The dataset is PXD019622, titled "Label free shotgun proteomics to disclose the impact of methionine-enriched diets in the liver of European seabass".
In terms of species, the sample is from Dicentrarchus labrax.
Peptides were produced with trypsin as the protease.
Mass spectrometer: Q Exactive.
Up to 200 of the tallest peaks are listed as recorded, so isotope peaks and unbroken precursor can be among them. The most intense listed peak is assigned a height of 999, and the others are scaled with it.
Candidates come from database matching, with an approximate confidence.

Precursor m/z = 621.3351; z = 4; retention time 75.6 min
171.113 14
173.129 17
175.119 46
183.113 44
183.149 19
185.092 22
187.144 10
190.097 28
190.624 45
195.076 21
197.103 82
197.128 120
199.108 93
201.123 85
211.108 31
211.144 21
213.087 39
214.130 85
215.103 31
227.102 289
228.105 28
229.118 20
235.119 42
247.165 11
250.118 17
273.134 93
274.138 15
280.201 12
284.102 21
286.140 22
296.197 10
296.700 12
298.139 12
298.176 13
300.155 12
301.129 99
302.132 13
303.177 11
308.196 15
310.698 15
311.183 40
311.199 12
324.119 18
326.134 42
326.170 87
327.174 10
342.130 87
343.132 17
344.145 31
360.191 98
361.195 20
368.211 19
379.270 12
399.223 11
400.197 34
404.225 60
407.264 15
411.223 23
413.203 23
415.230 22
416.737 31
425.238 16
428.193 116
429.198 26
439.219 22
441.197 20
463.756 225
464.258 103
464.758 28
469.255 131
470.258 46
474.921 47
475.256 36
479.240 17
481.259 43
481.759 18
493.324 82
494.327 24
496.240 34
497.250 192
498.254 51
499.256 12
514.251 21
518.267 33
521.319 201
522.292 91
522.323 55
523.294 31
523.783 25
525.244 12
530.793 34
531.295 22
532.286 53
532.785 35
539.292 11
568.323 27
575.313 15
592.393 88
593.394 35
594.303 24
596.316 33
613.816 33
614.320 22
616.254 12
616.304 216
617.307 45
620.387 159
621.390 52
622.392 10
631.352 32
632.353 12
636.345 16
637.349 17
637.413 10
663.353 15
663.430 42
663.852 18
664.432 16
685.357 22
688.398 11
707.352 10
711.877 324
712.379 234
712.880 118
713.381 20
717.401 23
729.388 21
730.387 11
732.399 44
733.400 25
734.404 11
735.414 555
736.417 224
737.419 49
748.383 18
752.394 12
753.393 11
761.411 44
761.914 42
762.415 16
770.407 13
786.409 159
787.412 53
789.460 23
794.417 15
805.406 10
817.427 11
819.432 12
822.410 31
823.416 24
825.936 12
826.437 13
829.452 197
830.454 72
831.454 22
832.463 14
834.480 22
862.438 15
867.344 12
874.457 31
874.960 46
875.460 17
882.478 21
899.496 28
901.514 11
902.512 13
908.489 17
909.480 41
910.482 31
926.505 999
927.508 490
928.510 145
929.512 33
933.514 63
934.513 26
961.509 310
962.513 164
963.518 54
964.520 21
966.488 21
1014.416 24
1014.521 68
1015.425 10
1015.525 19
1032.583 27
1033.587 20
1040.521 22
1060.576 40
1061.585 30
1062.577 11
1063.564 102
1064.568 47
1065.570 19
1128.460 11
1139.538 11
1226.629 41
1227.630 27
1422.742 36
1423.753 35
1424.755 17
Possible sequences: {"GRPPLVDPEVPVYHPPTLNTQR": "very strong"}
Modified residues: none; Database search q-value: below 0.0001; Order taken from the database: G1-R2, P4-L5
Fragment assignments: 175.119 is y1, 303.177 is y2, 404.225 is y3, 518.267 is y4, 631.352 is y5, 732.399 is y6, 829.452 is y7, 415.230 is y7(2+), 926.505 is y8, 463.756 is y8(2+), 1063.564 is y9, 532.286 is y9(2+), 1226.629 is y10, 613.816 is y10(2+), 663.353 is y11(2+), 1422.742 is y12, 711.877 is y12(2+), 474.921 is y12(3+), 761.411 is y13(2+), 825.936 is y14(2+), 874.457 is y15(2+), 214.130 is b2, 311.183 is b3, 521.319 is b5, 310.698 is b6(2+), 735.414 is b7, 368.211 is b7(2+), 416.737 is b8(2+), 961.509 is b9, 481.259 is b9(2+), 1060.576 is b10, 530.793 is b10(2+), 908.489 is y8-H2O, 909.480 is y8-NH3, 817.427 is y14-NH3(2+), 197.103 is b2-NH3, 717.401 is b7-H2O, 770.407 is b14-NH3(2+), 493.324 is a5, 933.514 is a9, 1032.583 is a10, 171.113 is internal PT-CO, 183.149 is internal PL-CO, 185.092 is internal DP-CO, 197.128 is internal VP, 199.108 is internal PT, 201.123 is internal EV-CO, 211.108 is internal EV-H2O, 211.144 is internal PL, 213.087 is internal DP, 215.103 is internal VD, 227.102 is internal PE, 229.118 is internal EV, 235.119 is internal HP, 273.134 is internal YH-CO, 296.197 is internal VPV, 301.129 is internal YH, 308.196 is internal PPL, 324.119 is internal DPE-H2O, 326.170 is internal PEV, 342.130 is internal DPE, 360.191 is internal PVY, 400.197 is internal VYH, 407.264 is internal PPLV, 425.238 is internal PLVD, 441.197 is internal VDPE, 497.250 is internal PVYH, 522.292 is internal PPLVD, 594.303 is internal PVYHP, 685.357 is internal PEVPVY, 228.105 is internal PE isotope, 274.138 is internal YH-CO isotope, 302.132 is internal YH isotope, 311.199 is b6(2+) isotope, 327.174 is internal PEV isotope, 343.132 is internal DPE isotope, 361.195 is internal PVY isotope, 464.258 is y8(2+) isotope, 464.758 is y8(2+) 2nd isotope, 475.256 is y12(3+) isotope, 481.759 is b9(2+) isotope, 494.327 is a5 isotope, 498.254 is internal PVYH isotope, 499.256 is internal PVYH 2nd isotope, 522.323 is b5 isotope, 523.294 is internal PPLVD isotope, 531.295 is b10(2+) isotope, 532.785 is y9(2+) isotope, 614.320 is y10(2+) isotope, 632.353 is y5 isotope, 663.852 is y11(2+) isotope, 712.379 is y12(2+) isotope, 712.880 is y12(2+) 2nd isotope, 713.381 is y12(2+) 3rd isotope, 733.400 is y6 isotope, 734.404 is y6 2nd isotope, 736.417 is b7 isotope, 737.419 is b7 2nd isotope, 761.914 is y13(2+) isotope, 762.415 is y13(2+) 2nd isotope, 826.437 is y14(2+) isotope, 830.454 is y7 isotope, 831.454 is y7 2nd isotope, 832.463 is y7 3rd isotope, 874.960 is y15(2+) isotope, 875.460 is y15(2+) 2nd isotope, 910.482 is y8-NH3 isotope, 927.508 is y8 isotope, 928.510 is y8 2nd isotope, 929.512 is y8 3rd isotope, 934.513 is a9 isotope, 962.513 is b9 isotope, 963.518 is b9 2nd isotope, 964.520 is b9 3rd isotope, 1033.587 is a10 isotope, 1061.585 is b10 isotope, 1064.568 is y9 isotope, 1065.570 is y9 2nd isotope, 1227.630 is y10 isotope, 1423.753 is y12 isotope, 1424.755 is y12 2nd isotope